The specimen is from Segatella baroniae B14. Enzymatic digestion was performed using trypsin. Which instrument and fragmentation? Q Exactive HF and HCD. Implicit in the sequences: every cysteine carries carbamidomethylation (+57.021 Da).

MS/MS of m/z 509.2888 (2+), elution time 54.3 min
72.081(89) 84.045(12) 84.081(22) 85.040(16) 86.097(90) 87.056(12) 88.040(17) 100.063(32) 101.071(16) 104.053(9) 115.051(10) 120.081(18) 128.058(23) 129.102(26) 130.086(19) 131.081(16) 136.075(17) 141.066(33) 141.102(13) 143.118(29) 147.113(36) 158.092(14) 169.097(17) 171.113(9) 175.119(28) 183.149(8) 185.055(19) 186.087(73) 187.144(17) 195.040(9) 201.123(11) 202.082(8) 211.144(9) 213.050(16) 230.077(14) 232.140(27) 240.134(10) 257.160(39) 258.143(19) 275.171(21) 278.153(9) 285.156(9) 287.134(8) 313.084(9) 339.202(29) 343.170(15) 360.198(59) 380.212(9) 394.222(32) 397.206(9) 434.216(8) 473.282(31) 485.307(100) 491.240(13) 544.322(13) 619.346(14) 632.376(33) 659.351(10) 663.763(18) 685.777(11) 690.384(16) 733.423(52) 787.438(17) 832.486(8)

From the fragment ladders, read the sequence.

In neutral form, the 2+ precursor at m/z 509.2888 has a mass of 1016.563 Da.

Here is the y series, read from the C-terminus and starting from water plus a proton (19.018):
y1 147.113: +128.095 = K
y2 275.171: +128.058 = Q
y4 485.307: +210.136 = possibly L/I + P
y5 632.376: +147.069 = F
y6 733.423: +101.047 = T
y7 832.486: +99.063 = V
Step from the final y ion to the whole peptide (MH+): 185.08 = possibly A + N, or G + Q

b series, read from the N-terminus, starting from a proton (1.007):
b(n) 115.051: +114.044 = maybe N, or G + G
b(n) 186.087: +71.036 = A
b(n) 285.156: +99.069 = V

So far the sequence reads {114.044}AVTF{210.136}QK, with masses in place of the unread parts.

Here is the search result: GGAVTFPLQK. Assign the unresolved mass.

- GG: calculated 114.043, observed 114.044
- PL: calculated 210.137, observed 210.136
The whole peptide comes to 1016.565 Da, against 1016.563 measured.

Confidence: 0.99
Fragment ions: 72.08: immonium V, 84.05: immonium Q-NH3, 84.08: immonium K-NH3, 86.10: immonium L/I, 87.06: a2, 101.07: immonium Q, 115.05: b2, 120.08: immonium F, 129.10: y1-H2O, 130.09: y1-NH3, 143.12: internal AV-CO, 147.11: y1, 158.09: a3, 171.11: internal AV, 183.15: internal PL-CO, 186.09: b3, 201.12: internal VT, 211.14: internal PL, 257.16: y2-H2O, 258.14: y2-NH3, 275.17: y2, 285.16: b4, 339.20: internal PLQ, 485.31: y4, 632.38: y5, 733.42: y6, 832.49: y7